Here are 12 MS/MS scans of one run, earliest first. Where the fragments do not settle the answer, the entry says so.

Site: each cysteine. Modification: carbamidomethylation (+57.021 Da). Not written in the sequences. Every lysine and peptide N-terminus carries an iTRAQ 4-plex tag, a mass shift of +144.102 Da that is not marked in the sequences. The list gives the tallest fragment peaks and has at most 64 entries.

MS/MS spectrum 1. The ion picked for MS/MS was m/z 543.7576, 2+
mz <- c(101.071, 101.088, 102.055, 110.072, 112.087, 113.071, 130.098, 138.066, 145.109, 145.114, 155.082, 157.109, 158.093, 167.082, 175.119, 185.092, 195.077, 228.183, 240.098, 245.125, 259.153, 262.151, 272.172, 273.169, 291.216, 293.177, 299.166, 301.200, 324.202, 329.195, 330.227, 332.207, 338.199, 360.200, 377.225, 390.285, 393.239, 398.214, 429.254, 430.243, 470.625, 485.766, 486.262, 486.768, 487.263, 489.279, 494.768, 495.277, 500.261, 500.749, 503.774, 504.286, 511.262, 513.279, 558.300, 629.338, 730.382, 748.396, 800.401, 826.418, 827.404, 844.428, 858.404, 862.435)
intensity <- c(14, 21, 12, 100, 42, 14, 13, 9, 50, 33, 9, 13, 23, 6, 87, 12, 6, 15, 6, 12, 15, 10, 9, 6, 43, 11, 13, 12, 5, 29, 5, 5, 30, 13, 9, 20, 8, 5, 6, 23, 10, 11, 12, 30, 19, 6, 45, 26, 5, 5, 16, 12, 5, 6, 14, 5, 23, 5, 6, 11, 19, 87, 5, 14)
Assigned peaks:
175.119: y(1) +R
262.151: y(2) +S
489.279: y(4) +LN
259.153: b(1) +N
360.200: b(2) +T
157.109: y(1)-H2O
158.093: y(1)-NH3
245.125: y(2)-NH3
558.300: y(5)-H3PO4
629.338: y(6)-H3PO4
730.382: y(7)-H3PO4
500.261: b(4)-H3PO4
332.207: a(2)
494.768: precursor-H3PO4 2+
112.087: imm. R-NH3
145.109: tag ion
Sequence: NTAS[Phospho]LNSR [99%]
Species: Mus musculus

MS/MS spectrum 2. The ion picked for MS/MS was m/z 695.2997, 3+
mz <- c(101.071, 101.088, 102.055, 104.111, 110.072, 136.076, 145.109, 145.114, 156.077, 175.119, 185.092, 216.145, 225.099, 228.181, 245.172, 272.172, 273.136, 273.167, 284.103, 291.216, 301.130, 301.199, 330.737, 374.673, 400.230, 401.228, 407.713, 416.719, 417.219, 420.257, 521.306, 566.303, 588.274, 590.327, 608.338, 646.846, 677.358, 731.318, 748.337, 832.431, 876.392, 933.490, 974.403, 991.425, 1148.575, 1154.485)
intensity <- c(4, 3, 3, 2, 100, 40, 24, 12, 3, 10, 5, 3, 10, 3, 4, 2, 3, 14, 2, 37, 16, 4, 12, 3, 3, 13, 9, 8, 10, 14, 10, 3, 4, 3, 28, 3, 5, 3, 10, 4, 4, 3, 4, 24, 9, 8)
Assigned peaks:
291.216: y(1) +K
420.257: y(2) +E
521.306: y(3) +T
608.338: y(4) +S
832.431: y(6) +HS
416.719: y(6) 2+
273.167: b(1) +Q
401.228: b(2) +Q
590.327: y(4)-H2O
677.358: y(5)-H2O
407.713: y(6)-H2O 2+
748.337: b(5)-H3PO4
876.392: b(6)-H3PO4
991.425: b(7)-H3PO4
1154.485: b(8)-H3PO4
245.172: a(1)
225.099: int(HS)
273.136: int(YH-CO)
301.130: int(YH)
101.071: imm. Q
102.055: imm. E
110.072: imm. H
136.076: imm. Y
145.109: tag ion
Sequence: QQYS[Phospho]DQDYHSSTEK [99%]
Species: Mus musculus

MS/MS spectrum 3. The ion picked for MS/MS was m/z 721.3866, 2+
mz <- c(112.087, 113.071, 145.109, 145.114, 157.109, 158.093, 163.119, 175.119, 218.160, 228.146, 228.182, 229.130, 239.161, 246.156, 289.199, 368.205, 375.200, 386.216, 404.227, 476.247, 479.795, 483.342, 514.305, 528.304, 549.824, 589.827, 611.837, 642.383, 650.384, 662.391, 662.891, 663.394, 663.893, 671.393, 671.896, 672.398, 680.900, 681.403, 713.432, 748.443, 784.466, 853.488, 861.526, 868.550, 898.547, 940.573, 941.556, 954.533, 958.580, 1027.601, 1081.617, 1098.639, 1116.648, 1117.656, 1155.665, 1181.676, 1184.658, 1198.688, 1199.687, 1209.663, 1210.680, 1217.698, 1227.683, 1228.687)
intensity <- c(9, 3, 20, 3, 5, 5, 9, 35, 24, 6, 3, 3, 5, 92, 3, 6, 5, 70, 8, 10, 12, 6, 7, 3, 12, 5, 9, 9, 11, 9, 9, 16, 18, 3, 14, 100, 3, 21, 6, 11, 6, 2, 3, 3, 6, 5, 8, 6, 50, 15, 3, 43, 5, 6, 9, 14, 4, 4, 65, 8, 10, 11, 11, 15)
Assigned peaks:
175.119: y(1) +R
375.200: y(3) +EA
476.247: y(4) +T
748.443: y(5) +K
861.526: y(6) +L
958.580: y(7) +P
479.795: y(7) 2+
246.156: b(1) +T
157.109: y(1)-H2O
158.093: y(1)-NH3
228.146: y(2)-H2O
229.130: y(2)-NH3
940.573: y(7)-H2O
941.556: y(7)-NH3
1027.601: y(8)-H3PO4
514.305: y(8)-H3PO4 2+
386.216: b(3)-H3PO4
868.550: b(6)-H3PO4
1098.639: b(8)-H3PO4
549.824: b(8)-H3PO4 2+
218.160: a(1)
289.199: a(2)
672.398: precursor-H3PO4 2+
483.342: int(PLK)
713.432: int(PLKTE)
784.466: int(PLKTEA)
112.087: imm. R-NH3
145.109: tag ion
Sequence: TAS[Phospho]PLKTEAR [98%]
Species: Mus musculus

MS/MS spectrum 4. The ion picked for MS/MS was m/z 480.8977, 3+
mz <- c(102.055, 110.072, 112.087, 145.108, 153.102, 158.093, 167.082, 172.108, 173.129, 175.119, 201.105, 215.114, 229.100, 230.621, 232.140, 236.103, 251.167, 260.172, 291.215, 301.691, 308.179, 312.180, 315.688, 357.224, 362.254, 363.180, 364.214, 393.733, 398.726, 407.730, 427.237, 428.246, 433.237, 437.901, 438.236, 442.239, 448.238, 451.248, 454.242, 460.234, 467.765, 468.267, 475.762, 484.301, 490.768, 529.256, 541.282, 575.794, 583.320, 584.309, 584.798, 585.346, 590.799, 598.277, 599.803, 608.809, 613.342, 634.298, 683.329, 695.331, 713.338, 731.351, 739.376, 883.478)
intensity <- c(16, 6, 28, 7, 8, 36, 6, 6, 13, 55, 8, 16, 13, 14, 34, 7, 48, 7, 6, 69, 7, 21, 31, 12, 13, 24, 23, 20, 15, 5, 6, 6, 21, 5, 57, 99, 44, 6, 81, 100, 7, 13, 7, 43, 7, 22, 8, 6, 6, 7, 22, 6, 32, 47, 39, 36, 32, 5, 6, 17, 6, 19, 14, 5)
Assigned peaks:
175.119: y(1) +R
363.180: y(3) +MG
460.234: y(4) +P
230.621: y(4) 2+
232.140: b(1) +S
251.167: b(3) 2+ +LR
315.688: b(4) 2+ +E
364.214: b(5) 2+ +P
407.730: b(6) 2+ +S
158.093: y(1)-NH3
215.114: y(2)-NH3
529.256: y(5)-H3PO4
713.338: y(7)-H3PO4
484.301: b(3)-NH3
613.342: b(4)-NH3
398.726: b(6)-H2O 2+
883.478: b(7)-H3PO4
442.239: b(7)-H3PO4 2+
490.768: b(8)-H3PO4 2+
584.798: b(10)-H3PO4 2+
448.238: precursor-H3PO4 3+
201.105: int(PM-CO)
229.100: int(PM)
102.055: imm. E
112.087: imm. R-NH3
145.108: tag ion
Sequence: SLREPSS[Phospho]PMGR [95%]
Species: Mus musculus

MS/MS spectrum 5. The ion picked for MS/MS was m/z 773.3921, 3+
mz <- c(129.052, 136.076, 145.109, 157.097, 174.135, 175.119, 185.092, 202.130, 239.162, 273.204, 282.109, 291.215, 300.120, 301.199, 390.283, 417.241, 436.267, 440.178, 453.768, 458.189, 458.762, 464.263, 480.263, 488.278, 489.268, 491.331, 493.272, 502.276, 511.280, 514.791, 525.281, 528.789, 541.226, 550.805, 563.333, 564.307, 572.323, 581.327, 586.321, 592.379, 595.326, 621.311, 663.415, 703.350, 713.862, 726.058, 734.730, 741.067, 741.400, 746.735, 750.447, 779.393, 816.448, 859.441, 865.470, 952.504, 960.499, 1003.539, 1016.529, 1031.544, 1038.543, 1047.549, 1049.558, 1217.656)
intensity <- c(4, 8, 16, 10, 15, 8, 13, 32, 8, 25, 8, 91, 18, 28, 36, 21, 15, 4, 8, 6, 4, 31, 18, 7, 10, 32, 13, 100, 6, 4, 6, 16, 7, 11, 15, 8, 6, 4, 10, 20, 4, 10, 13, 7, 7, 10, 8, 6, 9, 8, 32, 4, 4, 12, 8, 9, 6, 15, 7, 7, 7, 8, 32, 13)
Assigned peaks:
291.215: y(1) +K
390.283: y(2) +V
491.331: y(3) +T
592.379: y(4) +T
663.415: y(5) +A
750.447: y(6) +S
865.470: y(7) +D
952.504: y(8) +S
1049.558: y(9) +P
525.281: y(9) 2+
1217.656: y(11) +PA
202.130: b(1) +G
301.199: b(2) +V
464.263: b(3) +Y
563.333: b(4) +V
417.241: b(6) 2+ +NR
1031.544: y(9)-H2O
960.499: y(17)-H3PO4 2+
816.448: b(6)-NH3
458.762: b(7)-H2O 2+
1003.539: b(8)-H3PO4
502.276: b(8)-H3PO4 2+
550.805: b(9)-H3PO4 2+
586.321: b(10)-H3PO4 2+
779.393: b(14)-H3PO4 2+
174.135: a(1)
273.204: a(2)
436.267: a(3)
157.097: int(PS-CO)
185.092: int(PS)
282.109: int(PSD-H2O)
300.120: int(PSD)
458.189: int(PSDSA)
136.076: imm. Y
145.109: tag ion
Sequence: GVYVNRTS[Phospho]PAPSDSATTVK [80%] / GVYVNRT[Phospho]SPAPSDSATTVK [20%]
Positional isomers that this scan does not fully resolve.
Species: Mus musculus

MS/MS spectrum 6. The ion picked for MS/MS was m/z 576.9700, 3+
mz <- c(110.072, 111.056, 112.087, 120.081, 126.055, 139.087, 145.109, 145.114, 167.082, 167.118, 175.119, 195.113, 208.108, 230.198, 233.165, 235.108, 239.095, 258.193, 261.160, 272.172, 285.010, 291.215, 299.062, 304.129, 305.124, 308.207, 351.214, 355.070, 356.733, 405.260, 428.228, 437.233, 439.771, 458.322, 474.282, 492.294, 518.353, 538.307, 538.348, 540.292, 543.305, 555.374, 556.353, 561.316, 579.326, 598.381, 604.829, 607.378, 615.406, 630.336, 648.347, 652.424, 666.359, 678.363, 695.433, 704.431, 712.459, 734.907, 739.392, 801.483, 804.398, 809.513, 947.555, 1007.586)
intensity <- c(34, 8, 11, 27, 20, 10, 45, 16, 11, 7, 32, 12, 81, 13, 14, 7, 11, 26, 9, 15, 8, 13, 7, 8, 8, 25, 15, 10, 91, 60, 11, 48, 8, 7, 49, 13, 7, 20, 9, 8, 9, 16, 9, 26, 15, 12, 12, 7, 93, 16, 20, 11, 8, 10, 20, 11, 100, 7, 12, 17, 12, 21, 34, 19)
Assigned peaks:
175.119: y(1) +R
518.353: y(3) +AK
615.406: y(4) +P
308.207: y(4) 2+
712.459: y(5) +P
356.733: y(5) 2+
809.513: y(6) +P
258.193: b(1) +L
405.260: b(2) +F
492.294: b(3) +S
579.326: b(4) +S
666.359: b(5) +S
598.381: y(4)-NH3
695.433: y(5)-NH3
439.771: y(7)-H3PO4 2+
474.282: b(3)-H2O
561.316: b(4)-H2O
648.347: b(5)-H2O
230.198: a(1)
167.118: int(PP-CO)
195.113: int(PP)
235.108: int(FS)
538.348: int(PPAK)
112.087: imm. R-NH3
120.081: imm. F
145.109: tag ion
Sequence: LFSSSSS[Phospho]PPPAKR [98%]
Species: Mus musculus

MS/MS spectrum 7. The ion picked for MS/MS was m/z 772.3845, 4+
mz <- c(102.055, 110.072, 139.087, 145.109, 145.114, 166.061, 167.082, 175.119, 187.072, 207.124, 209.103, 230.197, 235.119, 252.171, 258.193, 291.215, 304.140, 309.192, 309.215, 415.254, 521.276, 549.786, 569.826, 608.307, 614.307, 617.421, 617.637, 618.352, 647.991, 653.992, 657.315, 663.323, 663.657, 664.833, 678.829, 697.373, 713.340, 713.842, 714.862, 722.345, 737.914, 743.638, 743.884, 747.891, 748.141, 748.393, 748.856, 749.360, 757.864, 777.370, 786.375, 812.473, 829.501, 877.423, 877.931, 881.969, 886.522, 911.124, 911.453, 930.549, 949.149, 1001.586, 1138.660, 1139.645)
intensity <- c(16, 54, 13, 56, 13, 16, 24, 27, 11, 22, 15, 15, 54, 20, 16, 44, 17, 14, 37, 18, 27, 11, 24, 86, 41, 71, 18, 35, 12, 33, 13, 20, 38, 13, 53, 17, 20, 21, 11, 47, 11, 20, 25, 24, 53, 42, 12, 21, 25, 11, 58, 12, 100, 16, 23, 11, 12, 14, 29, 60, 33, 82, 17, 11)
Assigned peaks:
291.215: y(1) +K
617.421: y(4) +AVR
309.215: y(4) 2+
829.501: y(6) +PD
415.254: y(6) 2+
930.549: y(7) +T
1001.586: y(8) +A
569.826: y(9) 2+ +H
618.352: y(10) 2+ +P
663.657: y(17) 3+
258.193: b(1) +I
521.276: b(9) 2+
549.786: b(10) 2+ +G
614.307: b(11) 2+ +E
678.829: b(12) 2+ +E
722.345: b(13) 2+ +S
757.864: b(14) 2+ +A
786.375: b(15) 2+ +G
812.473: y(6)-NH3
737.914: y(13)-H3PO4 2+
697.373: b(6)-NH3
713.340: b(13)-H2O 2+
748.856: b(14)-H2O 2+
777.370: b(15)-H2O 2+
877.423: b(17)-H3PO4 2+
230.197: a(1)
747.891: precursor-H3PO4 4+
187.072: int(EG)
207.124: int(PH-CO)
209.103: int(HA)
235.119: int(PH)
102.055: imm. E
110.072: imm. H
145.109: tag ion
713.842: b(13)-H2O 2+ M+1
748.141: precursor-H3PO4 4+ M+1
748.393: precursor-H3PO4 4+ M+2
749.360: b(14)-H2O 2+ M+1
877.931: b(17)-H3PO4 2+ M+1
Sequence: IGGGREPTEGEESAGLS[Phospho]PHATPDAVRK [98%]
Species: Mus musculus

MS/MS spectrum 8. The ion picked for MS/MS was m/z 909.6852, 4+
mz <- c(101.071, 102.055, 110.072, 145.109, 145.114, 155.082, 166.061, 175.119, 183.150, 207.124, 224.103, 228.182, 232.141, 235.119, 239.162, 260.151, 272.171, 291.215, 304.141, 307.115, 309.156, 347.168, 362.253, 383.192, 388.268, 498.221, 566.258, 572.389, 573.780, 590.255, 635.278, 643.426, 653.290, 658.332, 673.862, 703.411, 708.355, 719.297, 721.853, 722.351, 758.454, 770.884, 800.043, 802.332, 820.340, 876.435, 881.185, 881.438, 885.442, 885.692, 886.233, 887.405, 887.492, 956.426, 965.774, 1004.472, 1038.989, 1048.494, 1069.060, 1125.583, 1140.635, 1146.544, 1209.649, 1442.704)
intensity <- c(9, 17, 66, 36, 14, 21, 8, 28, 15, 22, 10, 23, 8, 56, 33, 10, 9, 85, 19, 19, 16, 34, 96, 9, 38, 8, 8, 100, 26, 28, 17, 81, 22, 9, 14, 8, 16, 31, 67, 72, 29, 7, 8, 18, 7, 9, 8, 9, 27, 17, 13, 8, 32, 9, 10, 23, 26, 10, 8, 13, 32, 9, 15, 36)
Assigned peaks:
291.215: y(1) +K
362.253: y(2) +A
572.389: y(4) +PI
643.426: y(5) +A
758.454: y(6) +D
887.492: y(7) +E
1140.635: y(10) +PGV
232.141: b(1) +S
347.168: b(2) +D
590.255: b(4) +NE
719.297: b(5) +E
820.340: b(6) +T
1146.544: b(9) +LGR
573.780: b(9) 2+
1442.704: b(12) +PAQ
721.853: b(12) 2+
1004.472: b(18) 2+
1209.649: y(11)-H3PO4
673.862: y(12)-H3PO4 2+
802.332: b(6)-H2O
1038.989: b(19)-H2O 2+
155.082: int(PG)
207.124: int(PH-CO)
235.119: int(PH)
309.156: int(PPN)
383.192: int(PGVE)
498.221: int(PGVED)
566.258: int(PPNAGE)
101.071: imm. Q
102.055: imm. E
110.072: imm. H
145.109: tag ion
722.351: b(12) 2+ M+1
Sequence: SDNEETLGRPAQPPNAGESPHS[Phospho]PGVEDAPIAK [80%] / SDNEETLGRPAQPPNAGES[Phospho]PHSPGVEDAPIAK [20%]
Positional isomers that this scan does not fully resolve.
Species: Mus musculus

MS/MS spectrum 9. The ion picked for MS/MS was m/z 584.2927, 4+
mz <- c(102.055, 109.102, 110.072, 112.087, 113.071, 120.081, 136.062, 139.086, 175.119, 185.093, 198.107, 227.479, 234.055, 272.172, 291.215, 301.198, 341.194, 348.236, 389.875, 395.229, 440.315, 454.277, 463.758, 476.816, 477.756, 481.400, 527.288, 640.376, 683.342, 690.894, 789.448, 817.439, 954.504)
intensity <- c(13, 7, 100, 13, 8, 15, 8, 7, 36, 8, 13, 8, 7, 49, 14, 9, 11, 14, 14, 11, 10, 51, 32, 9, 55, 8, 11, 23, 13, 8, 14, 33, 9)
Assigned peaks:
175.119: y(1) +R
272.172: y(2) +P
817.439: b(6)
954.504: b(7) +H
477.756: b(7) 2+
527.288: b(8) 2+ +V
389.875: b(9) 3+ +N
341.194: y(3)-H3PO4
454.277: y(4)-H3PO4
640.376: y(6)-H3PO4
683.342: b(11)-H2O 2+
789.448: a(6)
102.055: imm. E
110.072: imm. H
112.087: imm. R-NH3
120.081: imm. F
Sequence: RPGQSFHVNSEVNSVLS[Phospho]PR [99%]
Species: Mus musculus

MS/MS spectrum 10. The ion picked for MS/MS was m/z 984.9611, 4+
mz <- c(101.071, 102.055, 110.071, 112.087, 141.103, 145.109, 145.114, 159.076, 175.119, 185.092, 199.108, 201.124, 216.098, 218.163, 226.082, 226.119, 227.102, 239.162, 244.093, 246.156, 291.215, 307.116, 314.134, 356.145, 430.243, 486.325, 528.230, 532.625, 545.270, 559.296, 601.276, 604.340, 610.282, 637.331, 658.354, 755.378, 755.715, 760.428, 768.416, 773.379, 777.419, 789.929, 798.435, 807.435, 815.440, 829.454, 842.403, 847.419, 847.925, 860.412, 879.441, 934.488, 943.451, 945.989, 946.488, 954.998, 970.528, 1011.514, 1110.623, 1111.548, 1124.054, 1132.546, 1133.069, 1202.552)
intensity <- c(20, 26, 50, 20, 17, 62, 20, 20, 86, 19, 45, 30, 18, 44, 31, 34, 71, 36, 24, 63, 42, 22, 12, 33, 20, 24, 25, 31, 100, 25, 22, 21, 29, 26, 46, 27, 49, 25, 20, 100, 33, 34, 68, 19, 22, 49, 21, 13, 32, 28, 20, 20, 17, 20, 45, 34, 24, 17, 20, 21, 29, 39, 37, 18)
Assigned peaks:
175.119: y(1) +R
604.340: y(6)
760.428: y(8) +GV
847.419: y(15) 2+
246.156: b(1) +T
430.243: b(3) +PS
545.270: b(4) +D
658.354: b(5) +L
773.379: b(6) +D
860.412: b(7) +S
829.454: y(9)-H3PO4
798.435: y(15)-H3PO4 2+
954.998: y(18)-H3PO4 2+
755.378: b(6)-H2O
842.403: b(7)-H2O
943.451: b(8)-H2O
218.163: a(1)
216.098: int(GAS)
314.134: int(PTD)
356.145: int(EPE)
528.230: int(PSDLD)
102.055: imm. E
112.087: imm. R-NH3
145.109: tag ion
Sequence: TPSDLDSTGNSLNEPEEPTDIPERRDS[Phospho]GVGASLTR [85%] / none of these [15%]
Species: Mus musculus

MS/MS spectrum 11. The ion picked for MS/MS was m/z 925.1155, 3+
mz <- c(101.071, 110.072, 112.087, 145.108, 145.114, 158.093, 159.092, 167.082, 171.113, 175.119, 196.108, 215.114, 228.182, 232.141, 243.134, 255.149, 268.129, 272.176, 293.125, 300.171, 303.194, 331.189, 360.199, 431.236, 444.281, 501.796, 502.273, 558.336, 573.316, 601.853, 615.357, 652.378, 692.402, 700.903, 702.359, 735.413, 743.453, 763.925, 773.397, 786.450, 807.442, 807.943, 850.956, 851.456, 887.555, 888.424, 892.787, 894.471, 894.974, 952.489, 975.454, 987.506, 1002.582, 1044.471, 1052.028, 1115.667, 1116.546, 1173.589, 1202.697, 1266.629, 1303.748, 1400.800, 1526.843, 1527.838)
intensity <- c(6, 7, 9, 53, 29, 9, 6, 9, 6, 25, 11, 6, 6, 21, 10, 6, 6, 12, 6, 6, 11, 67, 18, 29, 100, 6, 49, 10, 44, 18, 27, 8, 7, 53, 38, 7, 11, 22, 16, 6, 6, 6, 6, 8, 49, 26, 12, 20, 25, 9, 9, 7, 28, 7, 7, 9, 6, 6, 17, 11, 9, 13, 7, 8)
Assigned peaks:
175.119: y(1) +R
232.141: y(2) +G
360.199: y(3) +Q
431.236: y(4) +A
502.273: y(5) +A
615.357: y(6) +I
887.555: y(7) +K
1002.582: y(8) +D
501.796: y(8) 2+
1115.667: y(9) +I
558.336: y(9) 2+
1202.697: y(10) +S
601.853: y(10) 2+
1303.748: y(11) +T
652.378: y(11) 2+
1400.800: y(12) +P
700.903: y(12) 2+
331.189: b(1) +W
573.316: b(3) +LE
702.359: b(4) +E
773.397: b(5) +A
888.424: b(6) +D
975.454: b(7) +S
158.093: y(1)-NH3
215.114: y(2)-NH3
735.413: y(13)-H3PO4 2+
1526.843: y(14)-H3PO4
763.925: y(14)-H3PO4 2+
807.442: y(15)-H3PO4 2+
850.956: y(16)-H3PO4 2+
894.471: y(17)-H3PO4 2+
987.506: y(19)-H3PO4 2+
1052.028: y(20)-H3PO4 2+
1116.546: y(21)-H3PO4 2+
1044.471: b(8)-H2O
303.194: a(1)
243.134: int(LE)
786.450: int(PTSIDK)
101.071: imm. Q
112.087: imm. R-NH3
159.092: imm. W
145.108: tag ion
807.943: y(15)-H3PO4 2+ M+1
851.456: y(16)-H3PO4 2+ M+1
894.974: y(17)-H3PO4 2+ M+1
1527.838: y(14)-H3PO4 M+1
Sequence: WLEEADSSSGS[Phospho]PTSIDKIAAQGR [99%]
Species: Mus musculus

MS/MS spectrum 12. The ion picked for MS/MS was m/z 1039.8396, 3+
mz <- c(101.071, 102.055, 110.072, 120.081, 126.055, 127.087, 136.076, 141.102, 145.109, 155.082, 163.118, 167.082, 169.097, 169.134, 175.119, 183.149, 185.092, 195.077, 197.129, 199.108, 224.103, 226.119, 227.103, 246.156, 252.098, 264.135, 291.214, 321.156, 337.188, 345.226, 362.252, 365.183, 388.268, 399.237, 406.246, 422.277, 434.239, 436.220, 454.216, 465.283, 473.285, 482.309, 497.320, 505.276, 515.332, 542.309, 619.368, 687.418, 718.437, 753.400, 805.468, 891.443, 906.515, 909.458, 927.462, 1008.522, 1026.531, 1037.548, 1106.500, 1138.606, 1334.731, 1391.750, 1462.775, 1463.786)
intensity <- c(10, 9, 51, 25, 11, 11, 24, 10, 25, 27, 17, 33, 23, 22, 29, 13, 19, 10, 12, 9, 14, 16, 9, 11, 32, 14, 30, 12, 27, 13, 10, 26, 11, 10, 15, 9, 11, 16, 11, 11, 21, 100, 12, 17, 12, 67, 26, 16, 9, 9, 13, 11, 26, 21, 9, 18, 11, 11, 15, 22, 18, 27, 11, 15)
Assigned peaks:
175.119: y(1) +R
482.309: y(4) +PPI
619.368: y(5) +H
718.437: y(6) +V
805.468: y(7) +S
906.515: y(8) +T
1037.548: y(9) +M
1138.606: y(10) +T
1334.731: y(12) +PV
1391.750: y(13) +G
1462.775: y(14) +A
246.156: b(1) +T
345.226: b(2) +V
473.285: b(3) +Q
465.283: y(4)-NH3
542.309: b(4)-H3PO4
753.400: b(6)-H3PO4
927.462: b(8)-H3PO4
1026.531: b(9)-H3PO4
1106.500: b(9)-H2O
127.087: int(PG-CO)
155.082: int(PG)
169.134: int(VP-CO)
197.129: int(VP)
226.119: int(AGP)
101.071: imm. Q
110.072: imm. H
145.109: tag ion
1463.786: y(14) M+1
Sequence: TVQS[Phospho]PNSSVPS[Phospho]PGLAGPVTMTSVHPPIR [95%]
Species: Mus musculus

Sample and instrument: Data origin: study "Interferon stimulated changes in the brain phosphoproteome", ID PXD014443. The sample derives from Mus musculus. The sample: material: primary astrocytes; extract: singly phosphorylated peptides; fraction: 2. Digested with trypsin. Mass spectrometer: Q Exactive.